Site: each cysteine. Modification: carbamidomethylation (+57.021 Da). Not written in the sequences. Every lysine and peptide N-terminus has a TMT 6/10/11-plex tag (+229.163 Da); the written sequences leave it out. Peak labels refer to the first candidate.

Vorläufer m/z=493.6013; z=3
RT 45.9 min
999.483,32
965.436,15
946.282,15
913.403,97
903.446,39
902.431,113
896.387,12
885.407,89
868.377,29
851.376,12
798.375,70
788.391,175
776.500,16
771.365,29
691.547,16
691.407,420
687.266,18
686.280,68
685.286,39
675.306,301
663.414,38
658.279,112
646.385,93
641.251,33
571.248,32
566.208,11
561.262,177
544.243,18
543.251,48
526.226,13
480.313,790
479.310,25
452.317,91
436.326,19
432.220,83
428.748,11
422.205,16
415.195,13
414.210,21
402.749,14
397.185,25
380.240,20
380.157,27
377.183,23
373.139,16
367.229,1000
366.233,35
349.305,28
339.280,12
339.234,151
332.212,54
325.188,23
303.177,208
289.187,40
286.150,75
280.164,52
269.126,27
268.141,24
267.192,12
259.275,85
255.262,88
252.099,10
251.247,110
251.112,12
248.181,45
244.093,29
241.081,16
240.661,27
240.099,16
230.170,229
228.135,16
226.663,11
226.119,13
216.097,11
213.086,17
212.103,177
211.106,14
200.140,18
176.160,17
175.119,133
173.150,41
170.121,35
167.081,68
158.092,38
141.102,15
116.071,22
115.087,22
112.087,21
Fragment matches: 367.23 [b(1)+]; 480.31 [b(2)+]; 691.41 [b(4)+]; 675.31 [y(5)+]; 230.17 [tag ion]; 303.18 [y(2)+]; 212.10 [int. PN]; 561.26 [y(4)+]; 788.39 [y(6)+]; 339.23 [a(1)+]; 175.12 [y(1)+]; 902.43 [y(7)+]; 658.28 [y(5)-NH3+]; 452.32 [a(2)+]; 885.41 [y(7)-NH3+]; 432.22 [y(3)+]; 286.15 [y(2)-NH3+]; 543.25 [y(4)-H2O+]; 289.19 [b(3)++]; 663.41 [a(4)+]; 158.09 [y(1)-NH3+]; 999.48 [y(8)+]; 771.37 [y(6)-NH3+]; 244.09 [int. NE]; 240.66 [b(2)++]; 325.19 [int. LPN]; 414.21 [y(3)-H2O+]; 112.09 [imm. R-NH3]; 200.14 [int. NL-CO]; 228.14 [int. NL]; 402.75 [b(5)++]; 415.20 [y(3)-NH3+]; 216.10 [int. NE-CO]
Call: HLPNLNEEQR - almost certain, 99%
Mods: only the fixed ones; Molecular formula: C60[13C]4H104N19[15N]O20; Mass error: -1.3 ppm; Matched intensity: 73%; Backbone bonds with an ion: 9 of 9; Protein's organism: Staphylococcus aureus; Order taken from the database: none

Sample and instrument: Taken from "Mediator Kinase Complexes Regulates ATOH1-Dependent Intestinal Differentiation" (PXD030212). Material from Mus musculus was analysed. Recorded for this sample: material: small intestinal organoids. The digestion used trypsin. Instrument for these spectra: Orbitrap Exploris 480.